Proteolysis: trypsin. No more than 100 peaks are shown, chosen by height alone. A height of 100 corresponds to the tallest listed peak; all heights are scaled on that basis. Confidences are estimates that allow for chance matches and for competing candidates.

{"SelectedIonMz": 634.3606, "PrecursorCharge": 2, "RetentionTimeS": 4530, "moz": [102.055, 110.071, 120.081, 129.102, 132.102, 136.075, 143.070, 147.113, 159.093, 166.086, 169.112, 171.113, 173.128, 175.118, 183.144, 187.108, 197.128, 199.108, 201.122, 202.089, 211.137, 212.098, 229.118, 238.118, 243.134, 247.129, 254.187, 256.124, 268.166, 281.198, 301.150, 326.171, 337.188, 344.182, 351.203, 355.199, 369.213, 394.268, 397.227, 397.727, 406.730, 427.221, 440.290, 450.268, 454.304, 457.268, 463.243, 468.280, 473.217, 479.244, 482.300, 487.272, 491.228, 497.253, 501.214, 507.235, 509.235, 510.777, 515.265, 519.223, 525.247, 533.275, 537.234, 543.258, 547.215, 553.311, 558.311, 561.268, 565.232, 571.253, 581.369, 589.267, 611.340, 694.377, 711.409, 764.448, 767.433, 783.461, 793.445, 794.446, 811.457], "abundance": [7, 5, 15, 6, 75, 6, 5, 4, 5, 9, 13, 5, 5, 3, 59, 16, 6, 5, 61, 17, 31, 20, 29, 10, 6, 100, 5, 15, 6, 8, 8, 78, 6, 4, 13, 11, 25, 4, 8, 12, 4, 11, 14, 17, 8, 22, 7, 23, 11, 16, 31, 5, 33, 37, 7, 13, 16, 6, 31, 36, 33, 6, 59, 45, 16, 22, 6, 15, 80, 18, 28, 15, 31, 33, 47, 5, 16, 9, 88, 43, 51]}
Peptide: VPASLLETPIDL
Chance of being right: 99%
Other candidates: none
Modifications: none
Formula: C58H98N12O19
Precursor mass error: -0.4 ppm
Explained intensity: 41%
Bond coverage: 9 of 11
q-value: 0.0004
Specificity: one end was not made by the enzyme
Order not shown by the fragments: V1-P2, P9-I10
Ions assigned: 102.055 is imm E, 132.102 is y1, 197.128 is b2, 229.118 is y2-H2O, 247.129 is y2, 268.166 is b3, 326.171 is int. PID, 337.188 is b4-H2O, 344.182 is int. LET, 355.199 is b4, 369.213 is int. PASL, 427.221 is int. TPID, 440.290 is a5, 450.268 is b5-H2O, 457.268 is y4, 468.280 is b5, 482.300 is int. PASLL, 558.311 is y5, 581.369 is b6, 611.340 is int. PASLLE, 783.461 is a8, 793.445 is b8-H2O, 794.446 is b8-H2O iso1, 811.457 is b8